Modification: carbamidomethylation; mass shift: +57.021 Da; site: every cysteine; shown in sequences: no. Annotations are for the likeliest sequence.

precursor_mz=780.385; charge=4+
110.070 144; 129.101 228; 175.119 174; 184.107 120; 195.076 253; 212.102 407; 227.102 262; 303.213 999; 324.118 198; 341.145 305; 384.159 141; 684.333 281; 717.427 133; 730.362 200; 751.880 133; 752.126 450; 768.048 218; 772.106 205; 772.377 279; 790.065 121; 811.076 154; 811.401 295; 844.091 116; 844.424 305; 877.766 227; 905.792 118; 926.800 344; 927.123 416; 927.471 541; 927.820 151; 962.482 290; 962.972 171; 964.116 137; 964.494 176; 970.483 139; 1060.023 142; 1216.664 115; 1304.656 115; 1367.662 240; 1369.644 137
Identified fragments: H immonium at 110.07; y1 at 175.12; a2 at 184.11; b2-NH3 at 195.08; b2 at 212.10; PE internal at 227.10; y2 at 303.21; b3-NH3 at 324.12; b3 at 341.15; y11++ at 684.33; y6 at 717.43; y20+++ at 730.36; y27++++ at 751.88; y27++++ isotope at 752.13; y21+++ at 768.05; y22+++ at 811.08; y23+++ at 844.09; y23+++ isotope at 844.42; y24+++ at 877.77; y25+++ at 926.80; y17++ at 962.48; y11 at 1367.66
Candidate sequences:
* NPEFTVEIAGHASNVGKPEYNM[+15.9949]VLSDKR (highly likely)
Theoretical neutral mass: 3117.5189 Da | Share of listed intensity explained: 62% | Cleavages seen: 13 of 27 | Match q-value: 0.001 | Neutral mass: 3117.511 Da | Order not fixed by the main ion series: A9-H11, A12-K17, P18-M22, V23-D26

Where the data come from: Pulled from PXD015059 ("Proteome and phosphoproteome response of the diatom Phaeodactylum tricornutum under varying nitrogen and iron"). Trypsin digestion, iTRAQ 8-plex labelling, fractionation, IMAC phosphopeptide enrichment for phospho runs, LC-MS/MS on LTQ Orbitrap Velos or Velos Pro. Experimental condition: organism: Phaeodactylum tricornutum; material: cells. Proteolysis: trypsin. Instrument for these spectra: LTQ Orbitrap Velos.